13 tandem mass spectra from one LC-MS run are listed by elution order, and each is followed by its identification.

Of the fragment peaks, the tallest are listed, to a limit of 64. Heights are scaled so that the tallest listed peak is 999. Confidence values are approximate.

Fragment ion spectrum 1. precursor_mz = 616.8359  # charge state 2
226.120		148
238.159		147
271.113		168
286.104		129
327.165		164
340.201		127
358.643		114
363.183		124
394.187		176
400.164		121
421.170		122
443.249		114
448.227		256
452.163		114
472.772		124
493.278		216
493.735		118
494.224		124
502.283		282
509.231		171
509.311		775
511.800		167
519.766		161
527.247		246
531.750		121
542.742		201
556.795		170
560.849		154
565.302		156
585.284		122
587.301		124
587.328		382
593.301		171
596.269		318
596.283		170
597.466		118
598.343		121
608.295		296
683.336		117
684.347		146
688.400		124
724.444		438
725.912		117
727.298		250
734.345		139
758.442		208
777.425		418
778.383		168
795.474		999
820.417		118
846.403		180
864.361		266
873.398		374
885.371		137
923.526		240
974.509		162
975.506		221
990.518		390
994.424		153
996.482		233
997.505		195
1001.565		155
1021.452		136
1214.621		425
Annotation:
m/z 795.474: y8
m/z 509.311: y5
m/z 724.444: y7
m/z 596.269: b6
m/z 502.283: y10-NH3 2+
m/z 923.526: y9
m/z 509.231: b5
m/z 327.165: int(TPQ)
m/z 421.170: b4-NH3
Candidate sequences:
1. [Gln->pyro-Glu]-QTPQASKPPAPK: probable, 90%
Bond coverage: 5 of 11

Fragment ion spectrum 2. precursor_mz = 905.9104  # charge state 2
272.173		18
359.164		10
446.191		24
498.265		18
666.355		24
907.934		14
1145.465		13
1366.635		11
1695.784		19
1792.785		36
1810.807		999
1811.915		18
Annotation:
m/z 1810.807: prec
m/z 666.355: y6
m/z 446.191: b4
m/z 1695.784: y15
m/z 272.173: y2
m/z 498.265: y4
m/z 1145.465: b10
Candidate sequences:
1. DKDSPETEENPAPEPR: probable, 90%
Bond coverage: 5 of 15

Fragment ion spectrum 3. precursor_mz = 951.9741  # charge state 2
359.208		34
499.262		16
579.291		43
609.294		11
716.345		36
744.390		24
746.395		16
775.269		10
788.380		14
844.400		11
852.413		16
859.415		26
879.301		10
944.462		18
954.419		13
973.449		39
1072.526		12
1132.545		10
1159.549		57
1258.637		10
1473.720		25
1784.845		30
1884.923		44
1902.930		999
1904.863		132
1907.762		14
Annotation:
m/z 1902.930: prec
m/z 1159.549: y11
m/z 579.291: y5
m/z 973.449: y9
m/z 716.345: y6
m/z 359.208: y3
m/z 1473.720: y14
m/z 744.390: b7
m/z 1072.526: y10
m/z 1258.637: y12
Candidate sequences:
1. ISQTSQVSVDAAHGYSPR: probable, 90%
Bond coverage: 8 of 17

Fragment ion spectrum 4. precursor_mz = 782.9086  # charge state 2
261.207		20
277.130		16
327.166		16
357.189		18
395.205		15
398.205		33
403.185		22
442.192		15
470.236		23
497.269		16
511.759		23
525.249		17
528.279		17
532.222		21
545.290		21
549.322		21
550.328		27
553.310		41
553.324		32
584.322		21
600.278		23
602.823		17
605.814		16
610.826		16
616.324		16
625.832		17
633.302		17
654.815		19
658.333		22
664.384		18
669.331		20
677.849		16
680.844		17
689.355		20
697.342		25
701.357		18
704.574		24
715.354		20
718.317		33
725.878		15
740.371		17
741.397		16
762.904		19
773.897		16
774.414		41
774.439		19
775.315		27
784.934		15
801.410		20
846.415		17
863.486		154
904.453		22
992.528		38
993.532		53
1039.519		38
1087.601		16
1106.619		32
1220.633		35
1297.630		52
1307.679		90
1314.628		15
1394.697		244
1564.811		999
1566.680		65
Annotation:
m/z 1564.811: prec
m/z 1394.697: y13
m/z 863.486: y8
m/z 1307.679: y12
m/z 553.310: y10 2+
m/z 992.528: y9
m/z 1220.633: y11
m/z 403.185: int(LSSD)
m/z 549.322: y5
m/z 327.166: b4-H2O
m/z 610.826: y11 2+
m/z 773.897: prec-H2O 2+
m/z 1087.601: y10-H2O
m/z 442.192: b5-H2O
Candidate sequences:
1. GLSSDLEGEKTTSLK: confident, 99%
Bond coverage: 7 of 14

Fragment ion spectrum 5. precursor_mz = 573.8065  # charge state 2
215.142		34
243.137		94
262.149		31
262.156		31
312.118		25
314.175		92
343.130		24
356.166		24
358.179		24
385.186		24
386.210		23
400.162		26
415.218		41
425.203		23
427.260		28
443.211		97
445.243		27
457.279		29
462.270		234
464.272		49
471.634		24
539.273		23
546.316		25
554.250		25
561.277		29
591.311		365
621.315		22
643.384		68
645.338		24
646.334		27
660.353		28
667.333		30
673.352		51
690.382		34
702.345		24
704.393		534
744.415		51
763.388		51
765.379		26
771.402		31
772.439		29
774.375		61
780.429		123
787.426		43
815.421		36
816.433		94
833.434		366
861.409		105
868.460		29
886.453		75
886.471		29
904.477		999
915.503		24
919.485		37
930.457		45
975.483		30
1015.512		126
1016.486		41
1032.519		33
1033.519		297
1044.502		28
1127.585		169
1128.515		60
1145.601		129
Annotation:
m/z 904.477: y8
m/z 704.393: y6
m/z 833.434: y7
m/z 591.311: y5
m/z 1033.519: y9
m/z 462.270: y4
m/z 1015.512: y9-H2O
m/z 443.211: b4
m/z 243.137: b2
m/z 314.175: b3
m/z 1016.486: y9-NH3
m/z 415.218: a4
m/z 815.421: y7-H2O
m/z 215.142: a2
m/z 262.149: y2
m/z 667.333: b6-H2O
m/z 886.471: y8-H2O
m/z 445.243: y4-NH3
m/z 425.203: b4-H2O
Candidate sequences:
1. LEAELETVSR: confident, 99%
Bond coverage: 7 of 9

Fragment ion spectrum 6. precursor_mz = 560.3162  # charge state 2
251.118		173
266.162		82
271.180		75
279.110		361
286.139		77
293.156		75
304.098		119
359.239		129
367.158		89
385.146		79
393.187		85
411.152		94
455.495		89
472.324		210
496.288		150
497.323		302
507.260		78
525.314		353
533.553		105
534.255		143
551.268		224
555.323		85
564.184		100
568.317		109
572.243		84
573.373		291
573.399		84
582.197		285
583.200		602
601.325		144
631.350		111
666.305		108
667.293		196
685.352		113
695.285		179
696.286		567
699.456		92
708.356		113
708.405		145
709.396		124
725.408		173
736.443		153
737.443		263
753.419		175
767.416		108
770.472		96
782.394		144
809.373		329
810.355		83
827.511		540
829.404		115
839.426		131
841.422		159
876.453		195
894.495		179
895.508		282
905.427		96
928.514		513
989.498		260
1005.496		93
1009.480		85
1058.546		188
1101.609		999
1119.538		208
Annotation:
m/z 573.373: y5
m/z 472.324: y4
m/z 894.495: y8
m/z 736.443: y6
m/z 496.288: y9 2+
m/z 359.239: y3
m/z 367.158: b4-NH3
m/z 271.180: y2-NH3
Candidate sequences:
1. QPGTYTLALR: probable, 90%
Bond coverage: 6 of 9

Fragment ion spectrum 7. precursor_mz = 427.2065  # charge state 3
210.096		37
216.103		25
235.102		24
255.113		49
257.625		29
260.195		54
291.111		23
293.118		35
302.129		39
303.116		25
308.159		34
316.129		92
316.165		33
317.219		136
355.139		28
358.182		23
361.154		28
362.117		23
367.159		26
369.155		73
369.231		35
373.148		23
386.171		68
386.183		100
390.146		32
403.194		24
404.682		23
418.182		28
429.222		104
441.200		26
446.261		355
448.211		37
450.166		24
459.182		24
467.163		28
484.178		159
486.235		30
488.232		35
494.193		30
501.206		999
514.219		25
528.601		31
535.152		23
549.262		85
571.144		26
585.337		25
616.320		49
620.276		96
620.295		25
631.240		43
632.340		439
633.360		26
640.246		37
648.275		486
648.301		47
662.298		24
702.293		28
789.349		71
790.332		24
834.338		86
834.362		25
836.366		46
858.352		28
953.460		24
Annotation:
m/z 501.206: b4
m/z 648.275: b5
m/z 632.340: y5
m/z 446.261: y4
m/z 484.178: b4-NH3
m/z 317.219: y3
m/z 386.183: b3
m/z 620.276: a5
m/z 316.129: b5-NH3 2+
m/z 369.155: b3-NH3
m/z 260.195: y2
m/z 255.113: b2-NH3
m/z 631.240: b5-NH3
m/z 308.159: y5-NH3 2+
m/z 486.235: int(WEGI)
m/z 834.362: b6
m/z 358.182: a3
Candidate sequences:
1. DRNDFWEGIK: confident, 99%
Bond coverage: 6 of 9

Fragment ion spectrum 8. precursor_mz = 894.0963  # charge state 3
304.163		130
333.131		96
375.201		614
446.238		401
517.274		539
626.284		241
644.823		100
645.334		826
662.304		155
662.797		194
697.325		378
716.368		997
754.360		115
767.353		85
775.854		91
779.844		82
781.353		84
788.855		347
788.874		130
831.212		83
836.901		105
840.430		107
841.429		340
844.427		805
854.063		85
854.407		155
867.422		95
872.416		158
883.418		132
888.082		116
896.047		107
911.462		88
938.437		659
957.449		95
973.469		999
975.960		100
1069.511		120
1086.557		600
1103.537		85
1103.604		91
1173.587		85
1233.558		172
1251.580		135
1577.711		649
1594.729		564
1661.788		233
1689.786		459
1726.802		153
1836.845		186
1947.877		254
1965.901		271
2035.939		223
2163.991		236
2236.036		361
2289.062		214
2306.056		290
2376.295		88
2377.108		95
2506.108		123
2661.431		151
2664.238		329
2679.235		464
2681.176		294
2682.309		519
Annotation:
m/z 973.469: y9
m/z 716.368: y7
m/z 645.334: y6
m/z 844.427: y8
m/z 938.437: b9
m/z 1577.711: b16-NH3
m/z 375.201: y3
m/z 1086.557: y10
m/z 1594.729: b16
m/z 517.274: y5
m/z 1689.786: b17-H2O
m/z 446.238: y4
m/z 697.325: b14 2+
m/z 2236.036: y22
m/z 788.855: b16-H2O 2+
m/z 2306.056: b23
m/z 1947.877: b19-NH3
m/z 626.284: b12 2+
m/z 2163.991: b21
m/z 2035.939: b20
m/z 2289.062: b23-NH3
m/z 1836.845: b18
m/z 1233.558: b12-H2O
m/z 854.407: b17 2+
m/z 1251.580: b12
m/z 304.163: y2
m/z 2506.108: b25
m/z 1069.511: y10-NH3
m/z 888.082: prec-H2O 3+
m/z 754.360: b15 2+
m/z 2377.108: b24
m/z 1173.587: y11
Candidate sequences:
1. MAEIGEHVAPSEAANSLEQAQAAAER: confident, 99%
Bond coverage: 15 of 25

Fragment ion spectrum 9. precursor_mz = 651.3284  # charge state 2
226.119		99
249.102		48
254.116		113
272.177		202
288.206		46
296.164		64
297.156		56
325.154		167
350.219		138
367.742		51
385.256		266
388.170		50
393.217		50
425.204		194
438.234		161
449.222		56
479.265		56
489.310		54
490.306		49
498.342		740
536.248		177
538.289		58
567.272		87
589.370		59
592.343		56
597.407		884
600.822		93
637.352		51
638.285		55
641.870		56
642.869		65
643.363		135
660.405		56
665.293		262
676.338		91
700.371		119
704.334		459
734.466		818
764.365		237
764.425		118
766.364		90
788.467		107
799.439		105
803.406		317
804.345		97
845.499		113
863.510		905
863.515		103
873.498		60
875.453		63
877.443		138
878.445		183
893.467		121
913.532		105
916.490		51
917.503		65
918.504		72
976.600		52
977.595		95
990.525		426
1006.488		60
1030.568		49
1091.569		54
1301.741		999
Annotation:
m/z 665.293: y7
m/z 764.365: y8
m/z 425.204: b4
m/z 536.248: y6
m/z 877.443: y9
m/z 296.164: b3
m/z 1006.488: y10
m/z 538.289: b5
m/z 449.222: y5
m/z 637.352: b6
Candidate sequences:
1. [Gln->pyro-Glu]-QAIELVESGGMGK: probable, 90%
Bond coverage: 6 of 12

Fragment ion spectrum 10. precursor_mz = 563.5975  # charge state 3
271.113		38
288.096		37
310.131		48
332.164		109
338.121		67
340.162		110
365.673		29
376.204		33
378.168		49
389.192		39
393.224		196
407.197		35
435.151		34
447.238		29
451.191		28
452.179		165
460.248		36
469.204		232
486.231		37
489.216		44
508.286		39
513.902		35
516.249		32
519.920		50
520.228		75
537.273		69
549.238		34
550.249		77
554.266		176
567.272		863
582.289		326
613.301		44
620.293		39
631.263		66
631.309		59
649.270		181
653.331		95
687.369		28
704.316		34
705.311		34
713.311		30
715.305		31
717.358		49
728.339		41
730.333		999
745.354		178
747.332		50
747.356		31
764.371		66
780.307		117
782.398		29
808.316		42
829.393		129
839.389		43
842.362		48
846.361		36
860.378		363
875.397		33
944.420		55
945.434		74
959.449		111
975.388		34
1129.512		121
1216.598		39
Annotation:
m/z 730.333: y5
m/z 567.272: y4
m/z 860.378: b7
m/z 582.289: b5
m/z 469.204: b4
m/z 393.224: y3
m/z 745.354: b6
m/z 452.179: b4-NH3
m/z 959.449: b8
m/z 340.162: b3
m/z 550.249: y4-NH3
m/z 631.309: int(PQELY)
m/z 944.420: y7
m/z 378.168: int(YDV)
m/z 717.358: a6
m/z 842.362: b7-H2O
m/z 713.311: y5-NH3
m/z 365.673: y5 2+
m/z 451.191: b4-H2O
Candidate sequences:
1. NPQELYDVYC[Propionamide]FAR: confident, 99%
Bond coverage: 8 of 12

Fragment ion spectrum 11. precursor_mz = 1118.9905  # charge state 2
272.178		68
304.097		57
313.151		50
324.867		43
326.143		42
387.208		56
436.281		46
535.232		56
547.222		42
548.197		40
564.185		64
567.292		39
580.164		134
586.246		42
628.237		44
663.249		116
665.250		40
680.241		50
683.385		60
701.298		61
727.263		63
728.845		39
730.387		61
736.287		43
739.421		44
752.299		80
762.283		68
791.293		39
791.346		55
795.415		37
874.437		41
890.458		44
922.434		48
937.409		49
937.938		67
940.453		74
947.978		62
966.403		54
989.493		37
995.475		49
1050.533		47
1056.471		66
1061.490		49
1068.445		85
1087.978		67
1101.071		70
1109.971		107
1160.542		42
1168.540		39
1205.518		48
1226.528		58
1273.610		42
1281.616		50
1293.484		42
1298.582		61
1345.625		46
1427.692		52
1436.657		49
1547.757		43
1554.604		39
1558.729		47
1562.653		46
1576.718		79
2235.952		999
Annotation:
m/z 663.249: b6
m/z 564.185: b5
m/z 304.097: b3
m/z 1345.625: y11
m/z 1160.542: y9
Candidate sequences:
1. DMGEMVTQGQTDAQYM[Oxidation]FLR: probable, 90%
Bond coverage: 5 of 18

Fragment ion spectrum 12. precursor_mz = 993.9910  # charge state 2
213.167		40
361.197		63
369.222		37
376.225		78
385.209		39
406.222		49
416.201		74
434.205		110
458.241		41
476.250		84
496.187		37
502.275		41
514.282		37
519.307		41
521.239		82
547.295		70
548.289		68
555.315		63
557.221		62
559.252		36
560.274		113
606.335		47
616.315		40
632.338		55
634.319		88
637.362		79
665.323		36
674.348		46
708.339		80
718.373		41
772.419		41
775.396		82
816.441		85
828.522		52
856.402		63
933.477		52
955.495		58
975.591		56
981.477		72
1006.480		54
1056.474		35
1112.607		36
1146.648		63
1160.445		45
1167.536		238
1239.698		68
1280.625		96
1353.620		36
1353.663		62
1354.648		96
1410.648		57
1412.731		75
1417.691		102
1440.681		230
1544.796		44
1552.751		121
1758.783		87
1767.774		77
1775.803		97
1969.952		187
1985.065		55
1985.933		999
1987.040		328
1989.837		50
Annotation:
m/z 1440.681: y12
m/z 434.205: b5
m/z 634.319: b7
m/z 416.201: b5-H2O
m/z 547.295: b6
m/z 856.402: y6
m/z 1353.663: y11
m/z 616.315: b7-H2O
m/z 665.323: y5-NH3
m/z 1056.474: y8
Candidate sequences:
1. AASGFISPLSAEC[Propionamide]MLQYK: probable, 90%
Bond coverage: 5 of 17

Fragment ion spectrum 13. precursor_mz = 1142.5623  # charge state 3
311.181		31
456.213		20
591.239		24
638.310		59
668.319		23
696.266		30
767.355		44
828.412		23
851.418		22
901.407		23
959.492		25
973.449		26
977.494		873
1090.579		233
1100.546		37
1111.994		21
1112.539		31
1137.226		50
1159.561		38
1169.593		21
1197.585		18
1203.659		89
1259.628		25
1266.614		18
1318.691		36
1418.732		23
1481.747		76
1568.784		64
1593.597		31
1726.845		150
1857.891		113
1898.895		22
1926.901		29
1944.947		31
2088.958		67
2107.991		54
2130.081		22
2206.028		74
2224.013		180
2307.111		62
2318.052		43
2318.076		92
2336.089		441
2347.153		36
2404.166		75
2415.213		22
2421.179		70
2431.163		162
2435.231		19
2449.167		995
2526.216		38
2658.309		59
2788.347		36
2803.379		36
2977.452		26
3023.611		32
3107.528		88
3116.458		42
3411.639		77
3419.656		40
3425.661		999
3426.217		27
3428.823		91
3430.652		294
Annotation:
m/z 3425.661: prec
m/z 2449.167: b22
m/z 977.494: y8
m/z 2336.089: b21
m/z 1090.579: y9
m/z 2431.163: b22-H2O
m/z 1726.845: b16
m/z 1857.891: b17
m/z 2318.076: b21-H2O
m/z 1203.659: y10
m/z 1481.747: y12
m/z 2421.179: a22
m/z 1568.784: y13
m/z 638.310: y5
m/z 2107.991: b19
m/z 767.355: y6
m/z 3116.458: b28
m/z 2526.216: y21
m/z 1159.561: b21-H2O 2+
m/z 1318.691: y11
m/z 2788.347: b25
m/z 1944.947: b18
m/z 1926.901: b18-H2O
m/z 959.492: y8-H2O
m/z 591.239: b6
m/z 828.412: b15 2+
m/z 668.319: int(PIENDV)
m/z 1898.895: y16
m/z 1111.994: b20 2+
Candidate sequences:
1. GFDPSSPVLHELTFQAMSYDLLPIENDVYK: probable, 90%
Bond coverage: 14 of 29

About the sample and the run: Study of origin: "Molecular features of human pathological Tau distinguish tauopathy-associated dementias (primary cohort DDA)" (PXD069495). In terms of species, the sample is from Homo sapiens. Experimental condition: material: cerebral cortex; clinical group: Alzheimer disease; extract: sarkosyl-insoluble fraction. enzyme=trypsin. What were the spectra measured on? timsTOF Pro.